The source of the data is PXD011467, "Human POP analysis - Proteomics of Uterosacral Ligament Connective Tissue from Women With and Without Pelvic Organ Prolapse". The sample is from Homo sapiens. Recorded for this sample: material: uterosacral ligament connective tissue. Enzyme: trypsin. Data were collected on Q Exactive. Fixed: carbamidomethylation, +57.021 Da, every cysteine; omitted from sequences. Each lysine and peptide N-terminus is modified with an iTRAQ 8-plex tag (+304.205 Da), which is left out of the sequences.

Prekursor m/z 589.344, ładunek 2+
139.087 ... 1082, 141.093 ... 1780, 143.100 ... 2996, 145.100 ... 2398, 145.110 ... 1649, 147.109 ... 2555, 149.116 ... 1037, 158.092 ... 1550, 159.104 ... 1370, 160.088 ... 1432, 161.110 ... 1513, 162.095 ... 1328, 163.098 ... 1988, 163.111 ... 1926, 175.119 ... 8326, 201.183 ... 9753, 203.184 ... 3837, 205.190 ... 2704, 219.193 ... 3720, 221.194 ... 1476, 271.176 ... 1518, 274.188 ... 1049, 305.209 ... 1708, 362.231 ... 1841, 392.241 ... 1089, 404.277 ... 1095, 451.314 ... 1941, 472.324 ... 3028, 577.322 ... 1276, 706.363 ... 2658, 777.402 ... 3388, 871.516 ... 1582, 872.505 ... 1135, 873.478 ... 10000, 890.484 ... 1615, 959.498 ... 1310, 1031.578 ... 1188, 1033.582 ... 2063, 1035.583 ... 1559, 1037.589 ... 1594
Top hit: GTNEALLR
Chance of being right: 99%
Elemental formula: C43[13C]7H88N15[15N]O16; Theoretical neutral mass: 1176.6769 Da; Bonds covered: 6 of 7; From protein: Peripherin (PRPH, P41219); Taxon: Homo sapiens; Precursor neutral mass: 1176.673 Da
Identified fragments:
m/z 158.092: y1-NH3
m/z 175.119: y1
m/z 271.176: y2-NH3
m/z 305.209: whole tag
m/z 362.231: b1
m/z 472.324: y4
m/z 577.322: b3
m/z 706.363: b4
m/z 777.402: b5
m/z 890.484: b6